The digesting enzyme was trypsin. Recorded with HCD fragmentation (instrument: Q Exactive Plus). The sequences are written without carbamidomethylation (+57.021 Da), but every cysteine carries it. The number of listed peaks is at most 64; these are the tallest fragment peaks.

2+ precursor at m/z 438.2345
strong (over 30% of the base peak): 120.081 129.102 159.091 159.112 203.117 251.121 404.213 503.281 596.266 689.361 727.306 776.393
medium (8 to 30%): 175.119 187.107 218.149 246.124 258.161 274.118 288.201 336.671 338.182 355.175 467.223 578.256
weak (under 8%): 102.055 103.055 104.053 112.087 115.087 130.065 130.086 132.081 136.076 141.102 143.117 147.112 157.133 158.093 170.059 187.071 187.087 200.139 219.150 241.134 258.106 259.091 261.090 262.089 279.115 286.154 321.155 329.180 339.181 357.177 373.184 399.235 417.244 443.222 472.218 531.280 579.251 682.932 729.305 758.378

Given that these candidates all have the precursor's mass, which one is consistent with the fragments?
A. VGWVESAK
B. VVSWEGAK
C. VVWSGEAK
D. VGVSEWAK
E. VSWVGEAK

Answer: E

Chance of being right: 0.99
What each peak is: 147.112 [y1] | 218.149 [y2] | 404.213 [y4] | 503.281 [y5] | 689.361 [y6] | 776.393 [y7] | 187.107 [b2] | 373.184 [b3] | 129.102 [y1-H2O] | 130.086 [y1-NH3] | 200.139 [y2-H2O] | 329.180 [y3-H2O] | 336.671 [y6-NH3++] | 758.378 [y7-H2O] | 355.175 [b3-H2O] | 159.112 [a2] | 258.106 [int GEA] | 357.177 [int VGEA] | 472.218 [int WVGE] | 102.055 [immonium E] | 159.091 [immonium W] | 219.150 [y2 iso1]